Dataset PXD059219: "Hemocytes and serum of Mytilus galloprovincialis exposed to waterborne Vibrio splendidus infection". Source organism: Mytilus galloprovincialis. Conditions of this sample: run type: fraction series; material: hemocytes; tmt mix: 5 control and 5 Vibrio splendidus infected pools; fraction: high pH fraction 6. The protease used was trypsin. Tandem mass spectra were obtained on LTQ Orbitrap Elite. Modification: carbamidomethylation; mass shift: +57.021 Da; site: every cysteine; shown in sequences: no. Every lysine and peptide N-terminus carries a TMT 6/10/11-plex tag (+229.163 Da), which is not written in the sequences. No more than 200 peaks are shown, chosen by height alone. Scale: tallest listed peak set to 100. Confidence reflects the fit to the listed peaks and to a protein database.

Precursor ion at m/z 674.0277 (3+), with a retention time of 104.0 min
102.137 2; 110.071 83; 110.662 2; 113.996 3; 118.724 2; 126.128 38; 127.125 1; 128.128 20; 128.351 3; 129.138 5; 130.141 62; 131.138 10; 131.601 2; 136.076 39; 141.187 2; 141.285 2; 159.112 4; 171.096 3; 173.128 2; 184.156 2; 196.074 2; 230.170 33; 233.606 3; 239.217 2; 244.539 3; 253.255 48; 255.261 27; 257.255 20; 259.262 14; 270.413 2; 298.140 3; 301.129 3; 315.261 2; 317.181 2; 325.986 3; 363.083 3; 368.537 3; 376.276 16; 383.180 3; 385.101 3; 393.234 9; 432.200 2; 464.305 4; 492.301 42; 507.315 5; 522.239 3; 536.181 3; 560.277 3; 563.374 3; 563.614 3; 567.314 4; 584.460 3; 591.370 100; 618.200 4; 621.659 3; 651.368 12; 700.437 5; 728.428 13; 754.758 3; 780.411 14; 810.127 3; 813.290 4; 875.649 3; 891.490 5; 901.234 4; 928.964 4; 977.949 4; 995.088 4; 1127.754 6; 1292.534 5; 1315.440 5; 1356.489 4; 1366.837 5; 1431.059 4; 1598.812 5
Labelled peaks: 110.07 [imm H], 126.13 [tag reporter], 127.13 [tag reporter], 128.13 [tag reporter], 129.14 [tag reporter], 130.14 [tag reporter], 131.14 [tag reporter], 136.08 [imm Y], 230.17 [tag ion], 301.13 [internal HY], 317.18 [y4-H2O++], 376.28 [y1], 393.23 [b1], 464.31 [a2], 492.30 [b2], 507.32 [y2], 563.37 [a3], 591.37 [b3], 651.37 [y4], 700.44 [a4], 728.43 [b4], 780.41 [y5], 891.49 [b5]
Match: YVVHYYSVEGSMK (very high)
Mods: only the fixed ones
Theoretical neutral mass: 2019.0541 Da
Backbone bonds with an ion: 9 of 12
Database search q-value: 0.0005
Organism: Mytilus galloprovincialis
Precursor neutral mass: 2019.061 Da